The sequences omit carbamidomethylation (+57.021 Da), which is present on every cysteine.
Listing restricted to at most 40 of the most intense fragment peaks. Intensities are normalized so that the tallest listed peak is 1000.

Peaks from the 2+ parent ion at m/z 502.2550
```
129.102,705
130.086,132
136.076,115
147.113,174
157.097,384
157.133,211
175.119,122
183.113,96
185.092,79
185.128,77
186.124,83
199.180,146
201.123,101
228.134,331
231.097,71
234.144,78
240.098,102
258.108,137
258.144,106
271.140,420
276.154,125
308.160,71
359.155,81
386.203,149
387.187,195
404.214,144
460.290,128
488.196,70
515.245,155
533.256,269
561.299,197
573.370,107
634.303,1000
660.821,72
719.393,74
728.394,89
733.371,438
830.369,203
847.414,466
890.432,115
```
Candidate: [Carbamyl]-LNVTEQEK, probability 0.99
Mods: carbamylation on the N-terminus | Elemental formula: C41H70N12O17 | Explained intensity: 71% | Protein match: Alpha-enolase (ENO1, P06733) | Precursor neutral mass: 1002.495 Da | Stretches of unproven order: none
Marked peaks: y1 147.113, y2 276.154, y3 404.214, y4 533.256, y5 634.303, y6 733.371, y7 847.414, b1 157.097, b2 271.140, y1-NH3 130.086, y2-H2O 258.144, y3-H2O 386.203, y3-NH3 387.187, y4-H2O 515.245, a1 129.102, int. VT-H2O 183.113, int. VT 201.123, int. TE 231.097, int. EQ-H2O 240.098, int. EQ 258.108, int. TEQ 359.155, int. TEQE 488.196

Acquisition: Organism: Homo sapiens. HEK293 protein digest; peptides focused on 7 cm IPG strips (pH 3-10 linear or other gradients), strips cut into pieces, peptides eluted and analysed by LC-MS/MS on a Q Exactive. The sample: run type: fraction series; strain: HEK293; material: cells; dose: 250 µg peptide; fraction: 01. Digestion: trypsin. Fragmentation was carried out by HCD.